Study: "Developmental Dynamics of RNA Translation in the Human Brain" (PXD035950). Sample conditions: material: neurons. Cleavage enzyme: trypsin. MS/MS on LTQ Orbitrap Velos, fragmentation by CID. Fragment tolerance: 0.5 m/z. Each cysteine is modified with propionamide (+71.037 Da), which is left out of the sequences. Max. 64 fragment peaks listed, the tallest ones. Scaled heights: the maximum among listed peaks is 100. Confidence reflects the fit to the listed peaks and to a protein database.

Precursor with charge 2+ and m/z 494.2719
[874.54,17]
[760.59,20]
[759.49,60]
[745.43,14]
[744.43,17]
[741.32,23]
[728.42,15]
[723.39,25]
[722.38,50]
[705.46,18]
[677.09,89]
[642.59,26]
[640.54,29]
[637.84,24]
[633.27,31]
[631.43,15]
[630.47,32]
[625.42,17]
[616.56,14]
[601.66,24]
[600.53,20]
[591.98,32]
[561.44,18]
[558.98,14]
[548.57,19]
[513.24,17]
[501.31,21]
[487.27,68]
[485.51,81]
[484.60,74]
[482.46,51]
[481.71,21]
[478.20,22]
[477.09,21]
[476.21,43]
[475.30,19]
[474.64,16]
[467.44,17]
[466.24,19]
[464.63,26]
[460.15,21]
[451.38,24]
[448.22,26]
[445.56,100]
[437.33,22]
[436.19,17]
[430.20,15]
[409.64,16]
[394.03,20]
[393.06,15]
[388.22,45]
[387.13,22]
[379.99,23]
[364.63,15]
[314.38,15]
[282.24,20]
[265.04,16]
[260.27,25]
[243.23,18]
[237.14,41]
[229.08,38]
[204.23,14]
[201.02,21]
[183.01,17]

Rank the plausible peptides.
- LDEELKIQ (98%)

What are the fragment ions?
260.27 -> y2+; 388.22 -> y3+; 501.31 -> y4+; 630.47 -> y5+; 759.49 -> y6+; 874.54 -> y7+; 229.08 -> b2+; 487.27 -> b4+; 728.42 -> b6+; 243.23 -> y2-NH3+; 485.51 -> precursor-H2O++; 631.43 -> y5+ M+1; 760.59 -> y6+ M+1

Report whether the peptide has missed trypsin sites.
missed=1; after K6.

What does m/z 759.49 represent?
The peak at m/z 759.49 belongs to y6+, i.e. the last 6 residues (EELKIQ), charge 1+.

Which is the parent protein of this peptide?
Mitochondrial import inner membrane translocase subunit TIM16 (PAM16, Q9Y3D7), residues 105 to 112; number of other genes with the same peptide: 2.

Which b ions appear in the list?
b2, b4 and b6.